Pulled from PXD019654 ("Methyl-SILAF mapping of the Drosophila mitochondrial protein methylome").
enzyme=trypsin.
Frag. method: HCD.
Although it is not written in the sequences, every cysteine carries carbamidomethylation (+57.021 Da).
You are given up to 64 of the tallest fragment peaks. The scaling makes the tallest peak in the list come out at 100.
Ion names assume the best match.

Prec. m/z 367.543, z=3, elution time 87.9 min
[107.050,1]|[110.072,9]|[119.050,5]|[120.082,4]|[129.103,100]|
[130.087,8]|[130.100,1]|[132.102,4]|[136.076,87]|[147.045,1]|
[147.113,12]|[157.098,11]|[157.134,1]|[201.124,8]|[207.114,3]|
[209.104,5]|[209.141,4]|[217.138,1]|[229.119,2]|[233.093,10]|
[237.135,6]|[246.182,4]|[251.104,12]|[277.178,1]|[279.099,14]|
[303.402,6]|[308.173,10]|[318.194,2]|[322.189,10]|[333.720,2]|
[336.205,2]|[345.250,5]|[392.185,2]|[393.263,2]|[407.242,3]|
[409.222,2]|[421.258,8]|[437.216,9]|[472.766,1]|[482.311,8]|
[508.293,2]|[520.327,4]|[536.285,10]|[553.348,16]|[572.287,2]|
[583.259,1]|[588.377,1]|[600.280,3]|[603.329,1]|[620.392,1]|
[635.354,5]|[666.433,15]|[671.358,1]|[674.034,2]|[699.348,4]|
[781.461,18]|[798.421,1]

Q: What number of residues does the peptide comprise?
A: It has 10 residues.

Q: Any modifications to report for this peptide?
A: No modifications to list.

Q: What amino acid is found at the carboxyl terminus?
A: Lysine [K].

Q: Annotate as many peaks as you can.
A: a2 at 129.103 | Y immonium at 136.076 | y7 at 781.461 | y5 at 553.348 | y6 at 666.433 | int. YD at 279.099 | int. YD-CO at 251.104 | y1 at 147.113 | b2 at 157.098 | int. AHV at 308.173 | int. LAH at 322.189 | H immonium at 110.072 | int. DLAH at 437.216 | y4 at 482.311 | int. DL-CO at 201.124 | int. LAHV at 421.258 | y1-NH3 at 130.087 | int. HV at 237.135 | int. AH at 209.104 | y3 at 345.250 | y2 at 246.182 | int. HV-CO at 209.141 | int. AHVV at 407.242 | int. DL at 229.119 | int. YDL at 392.185 | int. HVV at 336.205 | y6 2+ at 333.720 | y8 2+ at 472.766 | y5 2+ at 277.178

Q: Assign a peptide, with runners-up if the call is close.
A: GVYDLAHVVK
How sure: near certain, 99%
Also possible: none

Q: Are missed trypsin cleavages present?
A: Zero.

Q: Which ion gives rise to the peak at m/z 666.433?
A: Identity of m/z 666.433: y6 - the last 6 residues (LAHVVK), charge 1+.

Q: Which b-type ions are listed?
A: b2.

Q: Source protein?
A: Small ribosomal subunit protein uS12m (tko, P10735), residues 128 to 137.